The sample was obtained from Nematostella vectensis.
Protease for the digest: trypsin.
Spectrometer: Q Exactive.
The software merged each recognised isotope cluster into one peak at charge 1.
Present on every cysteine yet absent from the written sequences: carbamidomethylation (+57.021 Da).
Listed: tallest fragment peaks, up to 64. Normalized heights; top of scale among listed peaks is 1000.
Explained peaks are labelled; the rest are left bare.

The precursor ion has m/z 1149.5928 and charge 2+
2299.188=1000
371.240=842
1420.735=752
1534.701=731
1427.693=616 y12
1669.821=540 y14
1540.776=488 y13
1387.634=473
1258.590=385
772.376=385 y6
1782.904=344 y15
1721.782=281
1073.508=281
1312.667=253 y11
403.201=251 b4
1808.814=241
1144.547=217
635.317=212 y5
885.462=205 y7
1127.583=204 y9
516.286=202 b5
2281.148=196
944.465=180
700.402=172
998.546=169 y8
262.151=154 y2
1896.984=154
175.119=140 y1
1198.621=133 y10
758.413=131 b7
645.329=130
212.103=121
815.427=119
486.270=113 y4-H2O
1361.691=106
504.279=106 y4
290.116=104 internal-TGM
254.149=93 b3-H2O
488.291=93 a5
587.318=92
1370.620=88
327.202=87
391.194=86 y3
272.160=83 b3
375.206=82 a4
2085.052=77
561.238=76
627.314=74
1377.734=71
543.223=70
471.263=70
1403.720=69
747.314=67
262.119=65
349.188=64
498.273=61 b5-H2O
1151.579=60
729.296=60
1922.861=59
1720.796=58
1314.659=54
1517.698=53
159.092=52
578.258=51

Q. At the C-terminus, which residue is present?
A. R = arginine.

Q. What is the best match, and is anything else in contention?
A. ITGMLLEIDNAELLHMLESR (99%)